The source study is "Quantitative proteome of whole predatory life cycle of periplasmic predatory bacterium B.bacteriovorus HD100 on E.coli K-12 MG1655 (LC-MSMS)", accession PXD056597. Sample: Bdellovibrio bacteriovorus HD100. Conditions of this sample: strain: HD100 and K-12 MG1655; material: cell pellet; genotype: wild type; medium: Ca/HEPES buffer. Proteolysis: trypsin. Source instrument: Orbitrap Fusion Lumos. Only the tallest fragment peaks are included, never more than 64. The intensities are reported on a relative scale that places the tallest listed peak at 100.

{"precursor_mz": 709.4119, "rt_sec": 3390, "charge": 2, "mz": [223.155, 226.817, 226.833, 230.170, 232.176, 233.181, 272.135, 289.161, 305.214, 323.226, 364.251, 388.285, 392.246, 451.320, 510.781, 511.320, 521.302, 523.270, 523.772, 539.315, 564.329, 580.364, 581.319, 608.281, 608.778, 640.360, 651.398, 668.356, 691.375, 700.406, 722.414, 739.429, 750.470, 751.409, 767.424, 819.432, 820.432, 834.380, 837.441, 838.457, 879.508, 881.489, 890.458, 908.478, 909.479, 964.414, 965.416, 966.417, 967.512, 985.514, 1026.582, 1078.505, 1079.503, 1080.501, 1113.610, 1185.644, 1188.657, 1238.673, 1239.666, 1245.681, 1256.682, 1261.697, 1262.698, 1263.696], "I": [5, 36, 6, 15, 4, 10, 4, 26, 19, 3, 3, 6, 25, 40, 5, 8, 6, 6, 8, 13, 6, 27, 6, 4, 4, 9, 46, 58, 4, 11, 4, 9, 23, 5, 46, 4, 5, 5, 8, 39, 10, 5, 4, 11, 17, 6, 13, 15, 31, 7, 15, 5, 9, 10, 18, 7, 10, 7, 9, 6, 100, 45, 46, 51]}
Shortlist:
- [TMTpro]-SFEVAEK[TMTpro] [0.99]
Mods: a TMTpro tag on the N-terminus and a TMTpro tag on K7 | Precursor mass error: -1.2 ppm | Bonds covered: 6 of 6 | Order taken from the database: none
Matched peaks: 451.32 [y1], 580.36 [y2], 651.40 [y3], 750.47 [y4], 879.51 [y5], 1026.58 [y6], 392.25 [b1], 539.32 [b2], 668.36 [b3], 767.42 [b4], 838.46 [b5], 967.51 [b6], 521.30 [b2-H2O], 364.25 [a1], 511.32 [a2], 640.36 [a3], 739.43 [a4], 700.41 [precursor-H2O^2], 305.21 [whole tag]
Probably co-isolated: [TMTpro]-TTGWSAHIMEQTADNR (3+), giving 289.16 [y2], 564.33 [b3], 837.44 [b5], 908.48 [b6], 964.41 [y8]